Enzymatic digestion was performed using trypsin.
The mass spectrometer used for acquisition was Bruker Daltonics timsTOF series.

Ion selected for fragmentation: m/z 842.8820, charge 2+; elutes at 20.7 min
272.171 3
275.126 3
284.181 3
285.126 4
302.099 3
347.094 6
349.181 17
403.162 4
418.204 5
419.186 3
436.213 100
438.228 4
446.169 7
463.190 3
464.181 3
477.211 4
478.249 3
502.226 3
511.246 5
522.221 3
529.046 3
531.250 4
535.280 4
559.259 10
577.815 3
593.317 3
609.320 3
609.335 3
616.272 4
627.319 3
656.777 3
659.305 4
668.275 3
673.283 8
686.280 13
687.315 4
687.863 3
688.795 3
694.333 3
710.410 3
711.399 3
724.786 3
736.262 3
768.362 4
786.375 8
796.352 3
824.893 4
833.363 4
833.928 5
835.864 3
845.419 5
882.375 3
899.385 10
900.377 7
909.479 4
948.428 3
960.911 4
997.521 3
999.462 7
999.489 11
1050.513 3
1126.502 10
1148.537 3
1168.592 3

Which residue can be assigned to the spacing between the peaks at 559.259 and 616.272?
The separation is 57.013, consistent with glycine (G) at residue mass 57.021.

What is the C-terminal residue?
It is arginine (R).

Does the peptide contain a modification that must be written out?
Yes. What should be reported: carbamidomethylation on C2 and trioxidation on C11.

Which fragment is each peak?
mz,ion
349.18,y_3 +SSR
436.21,y_4 +S
535.28,y_5 +V
686.28,y_6 +C[Trioxidation]
899.39,y_8 +NV
1126.50,y_11 +GAV
403.16,b_3 +LC[Carbamidomethyl]E
559.26,b_5 +GV
616.27,b_6 +G
687.32,b_7 +A
786.38,b_8 +V
999.49,b_10 +NV
418.20,y_4-H2O
419.19,y_4-NH3
768.36,b_8-H2O
446.17,int. C[Carbamidomethyl]EGV
464.18,int. VNVC[Trioxidation]

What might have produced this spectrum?
LC[Carbamidomethyl]EGVGAVNVC[Trioxidation]VSSSR (highly likely)

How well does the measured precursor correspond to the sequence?
Calculated m/z: 842.8851; error: -3.7 ppm.